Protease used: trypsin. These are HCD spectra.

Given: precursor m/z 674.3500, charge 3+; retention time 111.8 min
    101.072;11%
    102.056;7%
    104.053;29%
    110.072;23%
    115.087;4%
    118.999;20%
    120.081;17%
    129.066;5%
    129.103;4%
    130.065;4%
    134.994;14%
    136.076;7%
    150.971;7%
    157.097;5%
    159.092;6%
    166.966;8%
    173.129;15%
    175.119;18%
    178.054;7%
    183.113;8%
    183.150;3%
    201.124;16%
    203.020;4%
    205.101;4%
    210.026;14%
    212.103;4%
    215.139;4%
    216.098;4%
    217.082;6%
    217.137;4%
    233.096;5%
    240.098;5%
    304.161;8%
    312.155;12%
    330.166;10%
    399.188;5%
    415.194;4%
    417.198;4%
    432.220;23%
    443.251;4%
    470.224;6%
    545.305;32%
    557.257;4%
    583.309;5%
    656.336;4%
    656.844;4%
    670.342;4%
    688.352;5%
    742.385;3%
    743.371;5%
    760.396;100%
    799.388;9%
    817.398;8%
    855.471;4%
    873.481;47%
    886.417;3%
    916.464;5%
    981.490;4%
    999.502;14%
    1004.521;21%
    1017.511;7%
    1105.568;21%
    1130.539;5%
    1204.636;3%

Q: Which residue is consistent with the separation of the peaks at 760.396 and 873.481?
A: It works out to 113.085, which fits leucine or isoleucine (L/I) (residue mass 113.084).

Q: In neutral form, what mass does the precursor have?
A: 2020.028 Da, obtained as 3 × (m/z − 1.00728).

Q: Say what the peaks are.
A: 175.12 y1, 304.16 y2, 432.22 y3, 545.31 y4, 760.40 y6, 873.48 y7, 1004.52 y8, 1105.57 y9, 1204.64 y10, 201.12 b2, 330.17 b3, 443.25 b4, 688.35 b7, 817.40 b8, 916.46 b9, 1017.51 b10, 415.19 y3-NH3, 656.34 y5-NH3, 742.39 y6-H2O, 743.37 y6-NH3, 855.47 y7-H2O, 183.11 b2-H2O, 312.16 b3-H2O, 583.31 b6-H2O, 670.34 b7-H2O, 799.39 b8-H2O, 999.50 b10-H2O, 1130.54 b11-H2O, 173.13 a2, 205.10 internal TM-CO, 216.10 internal SQ, 217.08 internal SE, 233.10 internal TM, 417.20 internal SELS, 101.07 immonium Q, 102.06 immonium E, 104.05 immonium M

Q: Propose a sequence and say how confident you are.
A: LSELSASEVTMLSQLQER (very high, 99%)